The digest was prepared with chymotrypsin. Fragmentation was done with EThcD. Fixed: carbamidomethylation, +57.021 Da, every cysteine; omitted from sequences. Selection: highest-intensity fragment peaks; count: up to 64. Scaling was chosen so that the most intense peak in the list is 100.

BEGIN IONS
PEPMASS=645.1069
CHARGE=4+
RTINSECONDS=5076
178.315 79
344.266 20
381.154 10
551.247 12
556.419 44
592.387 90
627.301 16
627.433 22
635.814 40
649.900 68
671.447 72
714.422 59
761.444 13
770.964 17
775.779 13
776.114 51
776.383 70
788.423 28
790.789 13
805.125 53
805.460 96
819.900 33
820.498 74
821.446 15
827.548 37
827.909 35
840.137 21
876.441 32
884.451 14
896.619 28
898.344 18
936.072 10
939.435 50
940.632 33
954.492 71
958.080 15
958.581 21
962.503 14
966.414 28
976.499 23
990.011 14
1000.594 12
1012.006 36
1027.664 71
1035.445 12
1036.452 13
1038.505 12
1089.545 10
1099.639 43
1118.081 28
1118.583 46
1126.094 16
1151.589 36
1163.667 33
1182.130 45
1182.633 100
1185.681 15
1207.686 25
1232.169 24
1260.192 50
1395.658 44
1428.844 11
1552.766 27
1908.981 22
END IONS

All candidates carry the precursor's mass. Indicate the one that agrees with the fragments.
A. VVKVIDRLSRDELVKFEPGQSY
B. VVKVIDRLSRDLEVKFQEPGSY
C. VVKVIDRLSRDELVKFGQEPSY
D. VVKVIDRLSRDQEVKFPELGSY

Option A: VVKVIDRLSRDELVKFEPGQSY.

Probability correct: 0.99
Fragment assignments: 344.266 c3+; 381.154 z3+; 551.247 y5+; 556.419 c5+; 592.387 c10++; 649.900 c11++; 671.447 c6+; 714.422 c12++; 770.964 c13++; 776.114 c20+++; 776.383 z13++; 788.423 z20+++; 805.125 c21+++; 805.460 c21+++ isotope; 819.900 z14++; 820.498 c14++; 821.446 z21+++; 827.548 c7+; 827.909 y14++; 876.441 z15++; 884.451 y15++; 939.435 z8+; 940.632 c8+; 954.492 z16++; 958.080 c16++; 958.581 c16++ isotope; 962.503 y16++; 1012.006 z17++; 1027.664 c9+; 1038.505 z9+; 1099.639 c19++; 1118.081 z19++; 1118.583 z19++ isotope; 1126.094 y19++; 1151.589 z10+; 1163.667 c20++; 1182.130 z20++; 1182.633 z20++ isotope; 1395.658 z12+; 1552.766 z13+H+; 1908.981 z16+H+